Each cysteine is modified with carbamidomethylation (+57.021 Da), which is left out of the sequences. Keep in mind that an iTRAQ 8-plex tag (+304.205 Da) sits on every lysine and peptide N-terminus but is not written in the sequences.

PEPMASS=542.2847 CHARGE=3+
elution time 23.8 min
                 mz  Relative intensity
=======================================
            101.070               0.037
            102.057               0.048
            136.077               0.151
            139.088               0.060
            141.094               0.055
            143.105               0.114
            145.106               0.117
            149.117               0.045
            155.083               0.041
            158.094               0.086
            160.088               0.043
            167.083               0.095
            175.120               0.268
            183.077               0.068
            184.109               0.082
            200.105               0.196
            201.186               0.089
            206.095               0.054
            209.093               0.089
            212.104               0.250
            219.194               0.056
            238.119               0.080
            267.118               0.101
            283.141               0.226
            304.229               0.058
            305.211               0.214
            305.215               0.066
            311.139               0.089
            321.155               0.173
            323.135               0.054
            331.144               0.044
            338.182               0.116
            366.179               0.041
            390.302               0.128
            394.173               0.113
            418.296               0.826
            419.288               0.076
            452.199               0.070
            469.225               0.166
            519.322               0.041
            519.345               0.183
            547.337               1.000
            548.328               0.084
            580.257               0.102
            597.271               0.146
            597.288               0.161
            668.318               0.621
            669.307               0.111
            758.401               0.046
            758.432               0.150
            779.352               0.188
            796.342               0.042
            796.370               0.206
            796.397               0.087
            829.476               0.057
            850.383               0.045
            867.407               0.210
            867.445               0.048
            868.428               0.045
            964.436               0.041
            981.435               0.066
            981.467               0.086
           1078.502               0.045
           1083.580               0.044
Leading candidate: LEPNAQAQMYR
Reliability: confident, 99%
Alternative assignments: -
Modified residues: only the fixed ones
Chemical formula: C63[13C]7H113N20[15N]O21S
Monoisotopic mass: 1623.8346 Da
Error: -1.4 ppm
Intensity explained: 70%
Bonds covered: 10 of 10
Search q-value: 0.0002
Source protein: AP-2 complex subunit alpha (AP2A1, A0ABI7ZEH1)
Protein positions: 946-956
Protein's organism: Felis catus
Precursor neutral mass: 1623.832 Da
Annotated peaks: 101.070 imm(Q); 102.057 imm(E); 136.077 imm(Y); 158.094 y1-NH3; 175.120 y1; 184.109 int. PN-CO; 212.104 int. PN; 283.141 int. PNA; 305.211 whole tag; 321.155 y2-NH3; 331.144 int. AQM; 338.182 y2; 390.302 a1; 418.296 b1; 452.199 y3-NH3; 469.225 y3; 519.345 a2; 547.337 b2; 580.257 y4-NH3; 597.288 y4; 668.318 y5; 758.432 b4; 779.352 y6-NH3; 796.370 y6; 829.476 b5; 850.383 y7-NH3; 867.407 y7; 964.436 y8-NH3; 981.467 y8; 1078.502 y9

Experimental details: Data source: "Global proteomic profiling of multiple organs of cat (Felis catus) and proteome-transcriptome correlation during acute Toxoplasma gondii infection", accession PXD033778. Sample organism: Felis catus. Sample conditions: time: 7 days post-infection. Digestion enzyme: trypsin. Data were collected on TripleTOF 5600.